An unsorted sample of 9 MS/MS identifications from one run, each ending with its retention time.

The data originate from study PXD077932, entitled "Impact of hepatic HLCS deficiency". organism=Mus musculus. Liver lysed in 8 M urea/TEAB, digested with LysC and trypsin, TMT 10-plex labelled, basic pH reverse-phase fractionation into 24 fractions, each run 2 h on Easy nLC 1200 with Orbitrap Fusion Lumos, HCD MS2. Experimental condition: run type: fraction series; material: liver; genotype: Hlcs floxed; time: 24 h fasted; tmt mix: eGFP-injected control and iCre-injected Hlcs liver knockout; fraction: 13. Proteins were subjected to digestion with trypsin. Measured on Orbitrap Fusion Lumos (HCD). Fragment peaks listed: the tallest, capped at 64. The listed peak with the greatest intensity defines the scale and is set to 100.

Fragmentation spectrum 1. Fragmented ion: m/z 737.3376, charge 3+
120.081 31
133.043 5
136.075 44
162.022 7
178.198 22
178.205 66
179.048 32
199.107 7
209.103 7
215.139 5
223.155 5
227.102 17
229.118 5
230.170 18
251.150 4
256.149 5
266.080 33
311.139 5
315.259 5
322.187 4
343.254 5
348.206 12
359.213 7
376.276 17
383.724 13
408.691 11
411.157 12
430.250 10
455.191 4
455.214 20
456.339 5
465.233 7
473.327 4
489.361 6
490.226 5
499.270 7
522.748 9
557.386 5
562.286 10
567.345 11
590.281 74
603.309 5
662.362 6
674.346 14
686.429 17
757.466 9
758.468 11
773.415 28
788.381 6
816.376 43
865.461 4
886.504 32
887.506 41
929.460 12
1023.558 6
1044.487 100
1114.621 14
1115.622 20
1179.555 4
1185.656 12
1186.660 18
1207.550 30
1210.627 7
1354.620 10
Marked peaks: 179.05 -> y1 +C(+57.02) | 266.08 -> y2 +S | 359.21 -> b1 +(+229.16)-E | 430.25 -> b2 +A | 590.28 -> b3 +C(+57.02) | 816.38 -> b5 +PE | 929.46 -> b6 +L | 1044.49 -> b7 +D | 1207.55 -> b8 +Y | 1354.62 -> b9 +F | 562.29 -> a3 | 788.38 -> a5 | 1179.56 -> a8 | 199.11 -> int. PE-CO | 227.10 -> int. PE | 229.12 -> int. LD | 311.14 -> int. YF | 455.21 -> int. PELD | 120.08 -> imm. F | 133.04 -> imm. C(cam) | 136.08 -> imm. Y | 230.17 -> tag ion
Interpretation: (+229.16)-EAC(+57.02)PELDYFVAFSSVSC(+57.02), near certain, 99%
Retention time: 77.3 min

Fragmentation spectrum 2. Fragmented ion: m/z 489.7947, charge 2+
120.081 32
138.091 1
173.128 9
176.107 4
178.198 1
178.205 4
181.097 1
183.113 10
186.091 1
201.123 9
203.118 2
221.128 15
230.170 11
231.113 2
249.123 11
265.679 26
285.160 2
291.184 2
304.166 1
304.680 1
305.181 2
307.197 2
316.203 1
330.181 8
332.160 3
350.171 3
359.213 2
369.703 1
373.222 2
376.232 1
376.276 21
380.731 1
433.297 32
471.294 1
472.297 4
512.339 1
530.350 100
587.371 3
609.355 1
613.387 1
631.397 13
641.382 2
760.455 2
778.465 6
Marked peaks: 376.28 -> y1 +K(+229.16) | 433.30 -> y2 +G | 530.35 -> y3 +P | 631.40 -> y4 +T | 316.20 -> y4++ | 778.47 -> y5 +F | 201.12 -> b2 +VT | 512.34 -> y3-H2O | 613.39 -> y4-H2O | 307.20 -> y4-H2O++ | 760.46 -> y5-H2O | 380.73 -> y5-H2O++ | 183.11 -> b2-H2O | 330.18 -> b3-H2O | 173.13 -> a2 | 221.13 -> int. TF-CO | 231.11 -> int. TF-H2O | 249.12 -> int. TF | 332.16 -> int. TFT-H2O | 350.17 -> int. TFT | 120.08 -> imm. F | 230.17 -> tag ion
Interpretation: VTFTPGK(+229.16), near certain, 99%
Retention time: 34.4 min

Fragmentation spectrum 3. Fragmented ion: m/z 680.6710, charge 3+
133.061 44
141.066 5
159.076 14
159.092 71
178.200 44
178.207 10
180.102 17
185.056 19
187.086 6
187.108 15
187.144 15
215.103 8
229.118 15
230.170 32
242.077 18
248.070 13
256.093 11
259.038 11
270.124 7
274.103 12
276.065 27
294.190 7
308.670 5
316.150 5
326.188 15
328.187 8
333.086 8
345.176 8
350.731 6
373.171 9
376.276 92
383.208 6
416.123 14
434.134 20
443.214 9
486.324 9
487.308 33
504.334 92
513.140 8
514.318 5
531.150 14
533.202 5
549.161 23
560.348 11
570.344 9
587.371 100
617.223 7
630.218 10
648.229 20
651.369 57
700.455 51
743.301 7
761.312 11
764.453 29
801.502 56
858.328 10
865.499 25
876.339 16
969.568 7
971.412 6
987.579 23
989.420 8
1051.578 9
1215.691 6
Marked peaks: 376.28 -> y1 +K(+229.16) | 504.33 -> y2 +Q | 651.37 -> y3 +M(+15.99) | 326.19 -> y3++ | 764.45 -> y4 +L | 865.50 -> y5 +T | 1051.58 -> y6 +W | 276.07 -> b2 +DC(+57.02) | 333.09 -> b3 +G | 434.13 -> b4 +T | 549.16 -> b5 +D | 648.23 -> b6 +V | 761.31 -> b7 +L | 876.34 -> b8 +D | 989.42 -> b9 +L | 486.32 -> y2-H2O | 487.31 -> y2-NH3 | 587.37 -> y3-CH4SO | 294.19 -> y3-CH4SO++ | 700.46 -> y4-CH4SO | 801.50 -> y5-CH4SO | 987.58 -> y6-CH4SO | 1215.69 -> y8-CH4SO | 416.12 -> b4-H2O | 531.15 -> b5-H2O | 630.22 -> b6-H2O | 743.30 -> b7-H2O | 858.33 -> b8-H2O | 971.41 -> b9-H2O | 248.07 -> a2 | 141.07 -> int. GT-H2O | 159.08 -> int. GT | 187.11 -> int. DV-CO | 215.10 -> int. DV | 229.12 -> int. LD | 256.09 -> int. GTD-H2O | 274.10 -> int. GTD | 316.15 -> int. TDV | 328.19 -> int. DVL | 373.17 -> int. GTDV | 443.21 -> int. DVLD | 159.09 -> imm. W | 230.17 -> tag ion
Interpretation: DC(+57.02)GTDVLDLWTLM(+15.99)QK(+229.16), near certain, 99%
Retention time: 72.5 min

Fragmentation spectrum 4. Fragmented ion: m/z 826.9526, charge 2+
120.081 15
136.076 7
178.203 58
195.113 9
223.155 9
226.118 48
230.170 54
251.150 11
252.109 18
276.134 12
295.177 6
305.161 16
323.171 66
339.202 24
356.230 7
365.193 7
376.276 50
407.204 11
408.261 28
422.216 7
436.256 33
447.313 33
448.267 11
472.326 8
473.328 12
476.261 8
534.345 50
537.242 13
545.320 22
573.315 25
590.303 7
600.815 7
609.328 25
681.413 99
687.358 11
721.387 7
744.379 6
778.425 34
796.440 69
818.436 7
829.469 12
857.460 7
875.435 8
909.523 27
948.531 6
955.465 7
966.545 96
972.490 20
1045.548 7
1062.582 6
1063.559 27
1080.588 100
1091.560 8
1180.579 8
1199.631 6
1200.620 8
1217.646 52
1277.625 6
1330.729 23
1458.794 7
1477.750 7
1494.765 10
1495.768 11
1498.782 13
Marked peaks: 376.28 -> y1 +K(+229.16) | 447.31 -> y2 +A | 534.35 -> y3 +S | 681.41 -> y4 +F | 796.44 -> y5 +D | 909.52 -> y6 +L | 966.55 -> y7 +G | 1080.59 -> y8 +N | 1217.65 -> y9 +H | 609.33 -> y9++ | 1330.73 -> y10 +L | 1458.79 -> y11 +Q | 778.43 -> y12++ +P | 195.11 -> b2 +PP | 323.17 -> b3 +Q | 436.26 -> b4 +L | 573.32 -> b5 +H | 687.36 -> b6 +N | 744.38 -> b7 +G | 857.46 -> b8 +L | 972.49 -> b9 +D | 1277.63 -> b12 +FSA | 948.53 -> y7-H2O | 1062.58 -> y8-H2O | 1063.56 -> y8-NH3 | 1199.63 -> y9-H2O | 1200.62 -> y9-NH3 | 600.82 -> y9-NH3++ | 721.39 -> y11-NH3++ | 305.16 -> b3-H2O | 955.47 -> b9-NH3 | 295.18 -> a3 | 408.26 -> a4 | 545.32 -> a5 | 829.47 -> a8 | 818.44 -> precursor-NH3++ | 223.16 -> int. LH-CO | 226.12 -> int. PQ | 251.15 -> int. LH | 252.11 -> int. HN | 339.20 -> int. PQL | 365.19 -> int. LHN | 422.22 -> int. LHNG | 476.26 -> int. PQLH | 590.30 -> int. PQLHN | 120.08 -> imm. F | 230.17 -> tag ion
Interpretation: PPQLHNGLDFSAK(+229.16), near certain, 99%
Retention time: 46.7 min

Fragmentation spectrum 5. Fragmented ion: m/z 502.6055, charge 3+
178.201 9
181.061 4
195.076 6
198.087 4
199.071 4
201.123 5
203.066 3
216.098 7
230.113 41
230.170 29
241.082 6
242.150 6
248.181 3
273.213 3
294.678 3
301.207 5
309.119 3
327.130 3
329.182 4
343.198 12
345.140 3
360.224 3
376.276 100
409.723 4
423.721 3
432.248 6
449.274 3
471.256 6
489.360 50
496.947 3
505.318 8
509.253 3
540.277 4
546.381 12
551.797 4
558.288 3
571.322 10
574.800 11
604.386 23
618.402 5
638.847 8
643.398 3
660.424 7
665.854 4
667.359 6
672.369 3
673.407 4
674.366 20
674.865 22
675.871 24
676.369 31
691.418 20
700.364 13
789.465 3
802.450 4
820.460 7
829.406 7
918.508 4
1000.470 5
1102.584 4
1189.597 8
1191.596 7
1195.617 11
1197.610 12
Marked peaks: 376.28 -> y1 +K(+229.16) | 489.36 -> y2 +L | 604.39 -> y3 +D | 691.42 -> y4 +S | 820.46 -> y5 +E | 638.85 -> y9++ | 230.11 -> b2 +TQ | 343.20 -> b3 +I | 471.26 -> b4 +Q | 558.29 -> b5 +S | 673.41 -> y4-H2O | 802.45 -> y5-H2O | 540.28 -> b5-H2O | 198.09 -> int. QS-H2O | 203.07 -> int. SD | 216.10 -> int. QS | 242.15 -> int. QI | 327.13 -> int. SQE-H2O | 329.18 -> int. IQS | 345.14 -> int. SQE | 230.17 -> tag ion
Interpretation: TQIQSQESDLK(+229.16), near certain, 99%
Retention time: 30.4 min

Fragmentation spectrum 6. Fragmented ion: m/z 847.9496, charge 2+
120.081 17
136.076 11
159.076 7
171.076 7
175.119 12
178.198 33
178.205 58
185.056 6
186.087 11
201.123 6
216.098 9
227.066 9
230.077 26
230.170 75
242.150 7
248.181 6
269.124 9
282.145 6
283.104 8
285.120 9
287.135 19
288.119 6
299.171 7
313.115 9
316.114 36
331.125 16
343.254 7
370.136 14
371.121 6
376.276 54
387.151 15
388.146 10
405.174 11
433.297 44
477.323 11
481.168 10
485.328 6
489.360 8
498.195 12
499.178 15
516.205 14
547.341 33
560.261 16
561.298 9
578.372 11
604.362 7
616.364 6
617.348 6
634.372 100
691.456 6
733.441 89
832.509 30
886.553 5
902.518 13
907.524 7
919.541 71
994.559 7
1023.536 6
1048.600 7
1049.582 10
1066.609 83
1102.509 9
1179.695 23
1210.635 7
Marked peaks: 376.28 -> y1 +K(+229.16) | 433.30 -> y2 +G | 547.34 -> y3 +N | 634.37 -> y4 +S | 733.44 -> y5 +V | 832.51 -> y6 +V | 919.54 -> y7 +S | 1066.61 -> y8 +F | 1179.70 -> y9 +I | 230.08 -> b2 +DN | 331.13 -> b3 +T | 388.15 -> b4 +G | 516.21 -> b5 +Q | 616.36 -> y4-H2O | 617.35 -> y4-NH3 | 902.52 -> y7-NH3 | 1048.60 -> y8-H2O | 1049.58 -> y8-NH3 | 313.12 -> b3-H2O | 370.14 -> b4-H2O | 371.12 -> b4-NH3 | 498.20 -> b5-H2O | 499.18 -> b5-NH3 | 159.08 -> int. TG | 186.09 -> int. GQ | 216.10 -> int. NT | 242.15 -> int. QI | 269.12 -> int. TGQ-H2O | 287.14 -> int. TGQ | 299.17 -> int. GQI | 120.08 -> imm. F | 230.17 -> tag ion
Interpretation: DNTGQIFSVVSNGK(+229.16), near certain, 99%
Retention time: 59.5 min

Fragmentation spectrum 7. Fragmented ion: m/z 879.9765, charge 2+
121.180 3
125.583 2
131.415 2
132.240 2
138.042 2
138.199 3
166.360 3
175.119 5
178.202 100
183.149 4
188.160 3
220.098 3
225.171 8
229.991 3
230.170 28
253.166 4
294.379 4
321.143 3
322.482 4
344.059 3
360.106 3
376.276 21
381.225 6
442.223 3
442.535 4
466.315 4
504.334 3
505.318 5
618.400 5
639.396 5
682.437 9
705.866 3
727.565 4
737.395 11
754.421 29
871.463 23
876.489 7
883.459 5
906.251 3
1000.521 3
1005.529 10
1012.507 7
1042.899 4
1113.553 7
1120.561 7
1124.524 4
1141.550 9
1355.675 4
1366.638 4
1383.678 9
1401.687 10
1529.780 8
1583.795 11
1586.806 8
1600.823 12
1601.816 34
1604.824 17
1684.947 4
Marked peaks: 376.28 -> y1 +K(+229.16) | 505.32 -> y2 +E | 618.40 -> y3 +L | 876.49 -> y5 +EE | 1005.53 -> y6 +E | 1120.56 -> y7 +D | 639.40 -> b5 | 754.42 -> b6 +D | 883.46 -> b7 +E | 1012.51 -> b8 +E | 1141.55 -> b9 +E | 1383.68 -> b11 +LE | 253.17 -> b2-NH3 | 381.23 -> b3-NH3 | 737.40 -> b6-NH3 | 1124.52 -> b9-NH3 | 1366.64 -> b11-NH3 | 1113.55 -> a9 | 1355.68 -> a11 | 871.46 -> precursor-NH3++ | 230.17 -> tag ion
Interpretation: RIQLQDEEELEK(+229.16), near certain, 99%
Retention time: 43.2 min

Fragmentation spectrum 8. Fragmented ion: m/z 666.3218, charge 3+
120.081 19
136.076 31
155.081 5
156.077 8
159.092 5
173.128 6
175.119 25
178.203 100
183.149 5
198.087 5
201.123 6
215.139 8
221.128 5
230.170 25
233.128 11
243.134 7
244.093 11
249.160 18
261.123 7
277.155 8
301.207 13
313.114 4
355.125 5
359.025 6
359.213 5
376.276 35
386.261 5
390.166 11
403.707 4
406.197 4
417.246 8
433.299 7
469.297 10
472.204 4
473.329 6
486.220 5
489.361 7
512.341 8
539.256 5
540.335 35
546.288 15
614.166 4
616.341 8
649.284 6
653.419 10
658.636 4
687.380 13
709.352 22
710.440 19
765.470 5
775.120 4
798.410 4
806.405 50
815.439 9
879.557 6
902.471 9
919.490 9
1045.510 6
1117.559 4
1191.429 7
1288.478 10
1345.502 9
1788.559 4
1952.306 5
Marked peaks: 175.12 -> y1 +R | 417.25 -> y3 +IE | 546.29 -> y4 +E | 709.35 -> y5 +Y | 806.41 -> y6 +P | 403.71 -> y6++ | 919.49 -> y7 +L | 277.16 -> b2 +YL | 406.20 -> b3 +E | 649.28 -> b5 +DQ | 902.47 -> y7-NH3 | 1117.56 -> y9-H2O | 249.16 -> a2 | 390.17 -> int. PYE | 472.20 -> int. EDQV | 486.22 -> int. LEDQ | 136.08 -> imm. Y
Interpretation: YLEDQVNTDLPYEIER, near certain, 99%
Retention time: 59.9 min

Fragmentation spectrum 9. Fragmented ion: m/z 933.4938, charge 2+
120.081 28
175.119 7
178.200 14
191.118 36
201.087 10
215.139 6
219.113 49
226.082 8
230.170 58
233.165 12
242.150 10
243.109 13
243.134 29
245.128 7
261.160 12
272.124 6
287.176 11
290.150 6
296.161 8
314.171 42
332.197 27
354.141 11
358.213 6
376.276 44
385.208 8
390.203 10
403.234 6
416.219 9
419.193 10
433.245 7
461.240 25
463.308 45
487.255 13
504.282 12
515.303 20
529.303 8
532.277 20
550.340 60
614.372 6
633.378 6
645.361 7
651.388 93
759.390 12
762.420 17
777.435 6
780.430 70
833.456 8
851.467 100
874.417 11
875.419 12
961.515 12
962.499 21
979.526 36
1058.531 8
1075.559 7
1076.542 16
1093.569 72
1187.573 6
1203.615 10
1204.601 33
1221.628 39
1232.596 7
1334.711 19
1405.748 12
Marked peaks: 376.28 -> y1 +K(+229.16) | 463.31 -> y2 +S | 550.34 -> y3 +S | 651.39 -> y4 +T | 780.43 -> y5 +E | 851.47 -> y6 +A | 979.53 -> y7 +Q | 1093.57 -> y8 +N | 1221.63 -> y9 +Q | 1334.71 -> y10 +L | 1405.75 -> y11 +A | 219.11 -> b2 +AF | 332.20 -> b3 +L | 461.24 -> b4 +E | 532.28 -> b5 +A | 645.36 -> b6 +L | 633.38 -> y4-H2O | 762.42 -> y5-H2O | 833.46 -> y6-H2O | 961.52 -> y7-H2O | 962.50 -> y7-NH3 | 1075.56 -> y8-H2O | 1076.54 -> y8-NH3 | 1203.62 -> y9-H2O | 1204.60 -> y9-NH3 | 759.39 -> y12-NH3++ | 191.12 -> a2 | 433.25 -> a4 | 504.28 -> a5 | 201.09 -> int. EA | 215.14 -> int. LE-CO | 233.17 -> int. FL-CO | 242.15 -> int. LQ | 243.11 -> int. QN | 243.13 -> int. LE | 261.16 -> int. FL | 296.16 -> int. LEA-H2O | 314.17 -> int. LEA | 390.20 -> int. FLE | 120.08 -> imm. F | 230.17 -> tag ion
Interpretation: AFLEALQNQAETSSK(+229.16), near certain, 99%
Retention time: 58.4 min